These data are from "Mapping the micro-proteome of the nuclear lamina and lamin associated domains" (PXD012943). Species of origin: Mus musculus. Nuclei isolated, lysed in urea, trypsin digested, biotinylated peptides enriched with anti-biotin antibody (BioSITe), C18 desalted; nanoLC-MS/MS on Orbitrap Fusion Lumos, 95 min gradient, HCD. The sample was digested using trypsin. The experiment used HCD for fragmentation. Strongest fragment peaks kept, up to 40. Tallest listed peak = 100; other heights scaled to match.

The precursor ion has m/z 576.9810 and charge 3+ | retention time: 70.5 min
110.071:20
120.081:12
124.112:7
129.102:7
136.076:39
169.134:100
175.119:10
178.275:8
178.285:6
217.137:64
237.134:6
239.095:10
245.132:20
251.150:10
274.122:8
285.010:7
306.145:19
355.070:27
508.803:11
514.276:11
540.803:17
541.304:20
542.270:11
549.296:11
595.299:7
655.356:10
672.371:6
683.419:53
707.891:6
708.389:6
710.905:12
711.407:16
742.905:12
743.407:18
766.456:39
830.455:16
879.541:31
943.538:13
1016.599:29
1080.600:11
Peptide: LMAAYVHLM(ox)PALVQR
Assignment confidence: 90%
Mods: oxidation on M9 | Chemical formula: C78H129N21O19S2 | Calculated monoisotopic mass: 1727.9215 Da | Intensity explained: 64% | Cleavages seen: 6 of 14 | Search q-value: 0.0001 | Order not fixed by the main ion series: L1-M2, A3-V6, P10-Q14
Peak labels: {"immonium H": 110.071, "immonium Y": 136.076, "y1": 175.119, "a2": 217.137, "b2": 245.132, "int(MAA)": 274.122, "int(AAY)": 306.145, "y9-CH4SO²⁺": 508.803, "y9²⁺": 540.803, "y9²⁺ isotope": 541.304, "y6": 683.419, "y13-CH4SO²⁺": 710.905, "y13-CH4SO²⁺ isotope": 711.407, "y13²⁺": 742.905, "y13²⁺ isotope": 743.407, "y7-CH4SO": 766.456, "y7": 830.455, "y8-CH4SO": 879.541, "y8": 943.538, "y9-CH4SO": 1016.599, "y9": 1080.600}